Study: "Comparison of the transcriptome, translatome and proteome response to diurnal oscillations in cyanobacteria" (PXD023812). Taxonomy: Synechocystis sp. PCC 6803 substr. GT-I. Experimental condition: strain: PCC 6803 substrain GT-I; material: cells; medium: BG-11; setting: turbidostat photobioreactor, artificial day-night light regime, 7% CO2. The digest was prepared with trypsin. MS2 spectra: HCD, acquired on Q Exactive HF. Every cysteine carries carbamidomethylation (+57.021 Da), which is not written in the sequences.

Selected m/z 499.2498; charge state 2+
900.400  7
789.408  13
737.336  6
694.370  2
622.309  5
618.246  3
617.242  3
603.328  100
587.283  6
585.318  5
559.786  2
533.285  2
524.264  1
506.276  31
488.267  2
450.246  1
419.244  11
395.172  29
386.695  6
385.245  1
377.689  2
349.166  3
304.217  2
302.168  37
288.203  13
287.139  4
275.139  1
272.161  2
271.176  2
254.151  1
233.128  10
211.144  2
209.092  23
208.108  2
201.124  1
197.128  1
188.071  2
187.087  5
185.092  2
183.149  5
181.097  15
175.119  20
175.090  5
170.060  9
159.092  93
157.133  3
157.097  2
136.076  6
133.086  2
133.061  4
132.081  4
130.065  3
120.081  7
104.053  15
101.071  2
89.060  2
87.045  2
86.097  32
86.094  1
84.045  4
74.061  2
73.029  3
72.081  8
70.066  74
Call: (-17.03)-QPWPSMIR (confidence 99%)
Mods: cyclisation to pyroglutamate on the N-terminus
Calculated monoisotopic mass: 996.4851 Da
Error: -0.1 ppm
Share of listed intensity explained: 79%
Backbone bonds with an ion: 6 of 7
Neutral mass: 996.485 Da
Ion assignments: [(70.066, "imm. P"), (84.045, "a1"), (86.097, "imm. L/I"), (101.071, "imm. Q"), (104.053, "imm. M"), (157.097, "internal PS-CO"), (159.092, "imm. W"), (175.119, "y1"), (181.097, "a2"), (185.092, "internal PS"), (209.092, "b2"), (271.176, "y2-NH3"), (288.203, "y2"), (302.168, "y5(2+)"), (386.695, "y6-NH3(2+)"), (395.172, "b3"), (419.244, "y3"), (488.267, "y4-H2O"), (506.276, "y4"), (585.318, "y5-H2O"), (603.328, "y5"), (789.408, "y6")]